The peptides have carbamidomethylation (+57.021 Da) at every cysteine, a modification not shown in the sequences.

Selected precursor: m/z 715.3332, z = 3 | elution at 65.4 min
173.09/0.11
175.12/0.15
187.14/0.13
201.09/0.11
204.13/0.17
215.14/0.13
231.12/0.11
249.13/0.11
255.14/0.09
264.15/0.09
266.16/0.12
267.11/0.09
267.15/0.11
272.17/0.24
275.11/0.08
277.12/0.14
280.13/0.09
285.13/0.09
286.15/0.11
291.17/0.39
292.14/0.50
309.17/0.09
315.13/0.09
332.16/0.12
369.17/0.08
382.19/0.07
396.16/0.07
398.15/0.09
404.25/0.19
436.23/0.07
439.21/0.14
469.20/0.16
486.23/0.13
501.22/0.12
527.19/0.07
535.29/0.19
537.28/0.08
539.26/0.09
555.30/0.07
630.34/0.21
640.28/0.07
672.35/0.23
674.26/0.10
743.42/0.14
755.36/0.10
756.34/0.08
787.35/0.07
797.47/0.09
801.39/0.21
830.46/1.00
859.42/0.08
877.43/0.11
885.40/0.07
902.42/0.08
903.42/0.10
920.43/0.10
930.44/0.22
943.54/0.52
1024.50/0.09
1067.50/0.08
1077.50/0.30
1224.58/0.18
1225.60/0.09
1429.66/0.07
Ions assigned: y2+ = 204.13 | y3+ = 291.17 | b2-NH3+ = 292.14 | b2+ = 309.17 | internal HMI = 382.19 | internal EHM = 398.15 | y4+ = 404.25 | b3-NH3+ = 439.21 | internal EEHM = 527.19 | y5+ = 535.29 | y6+ = 672.35 | b6-H2O+ = 755.36 | b6-NH3+ = 756.34 | y7+ = 801.39 | b7-H2O+ = 902.42 | b7+ = 920.43 | y8+ = 930.44 | b8+ = 1067.50 | y9+ = 1077.50 | y10+ = 1224.58
Top candidate: [+43.0058]-KHFETSFFFEEHMISGK, 65%; else K[+43.0058]HFETSFFFEEHMISGK, 25%
Observed mass: 2142.978 Da

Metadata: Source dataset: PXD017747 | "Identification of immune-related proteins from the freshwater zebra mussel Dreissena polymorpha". Sample species: Dreissena polymorpha. Digestion of the proteins employed trypsin. Mass spectrometer used: Q Exactive HF.